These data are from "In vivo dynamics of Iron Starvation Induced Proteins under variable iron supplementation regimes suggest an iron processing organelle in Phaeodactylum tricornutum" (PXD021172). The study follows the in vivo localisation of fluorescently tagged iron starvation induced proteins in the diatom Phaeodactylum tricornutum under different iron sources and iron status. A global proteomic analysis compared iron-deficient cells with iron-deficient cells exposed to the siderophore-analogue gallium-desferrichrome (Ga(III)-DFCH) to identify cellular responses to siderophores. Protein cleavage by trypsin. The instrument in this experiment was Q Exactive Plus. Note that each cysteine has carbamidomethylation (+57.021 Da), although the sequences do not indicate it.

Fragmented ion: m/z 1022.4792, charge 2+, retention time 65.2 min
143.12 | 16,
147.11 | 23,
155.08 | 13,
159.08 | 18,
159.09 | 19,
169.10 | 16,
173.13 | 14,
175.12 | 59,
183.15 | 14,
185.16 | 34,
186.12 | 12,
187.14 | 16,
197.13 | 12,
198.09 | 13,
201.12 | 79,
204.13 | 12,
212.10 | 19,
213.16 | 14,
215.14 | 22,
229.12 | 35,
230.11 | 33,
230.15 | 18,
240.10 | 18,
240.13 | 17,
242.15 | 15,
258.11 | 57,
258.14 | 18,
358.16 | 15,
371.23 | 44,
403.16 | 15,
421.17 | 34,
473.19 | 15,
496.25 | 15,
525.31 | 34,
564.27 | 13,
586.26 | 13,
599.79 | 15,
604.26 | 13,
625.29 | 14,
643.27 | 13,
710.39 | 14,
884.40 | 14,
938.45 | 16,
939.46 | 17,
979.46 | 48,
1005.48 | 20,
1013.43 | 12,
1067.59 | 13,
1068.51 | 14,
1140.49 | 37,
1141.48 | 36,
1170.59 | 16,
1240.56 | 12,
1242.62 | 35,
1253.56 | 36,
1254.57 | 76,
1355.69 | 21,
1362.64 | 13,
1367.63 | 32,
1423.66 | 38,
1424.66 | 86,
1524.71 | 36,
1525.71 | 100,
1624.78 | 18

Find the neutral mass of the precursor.
First m/z − 1.00728, then × 2: 2042.944 Da.

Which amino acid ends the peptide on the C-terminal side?
Arginine [R].

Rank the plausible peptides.
QEYVTGIIQEEEESFSR
How sure: very high, 99%
Could also be: none in contention

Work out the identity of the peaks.
175.12: y1
496.25: y4
625.29: y5
1253.56: y10
1423.66: y12
1524.71: y13
258.11: b2
421.17: b3
240.10: b2-H2O
403.16: b3-H2O
604.26: b5-NH3
230.11: a2
240.13: int(VTG-H2O)
258.14: int(VTG)
371.23: int(VTGI)

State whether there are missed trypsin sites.
No missed sites.

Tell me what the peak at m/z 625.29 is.
The peak at m/z 625.29 is assigned to y5, which represents the last 5 residues (ESFSR), charge 1+.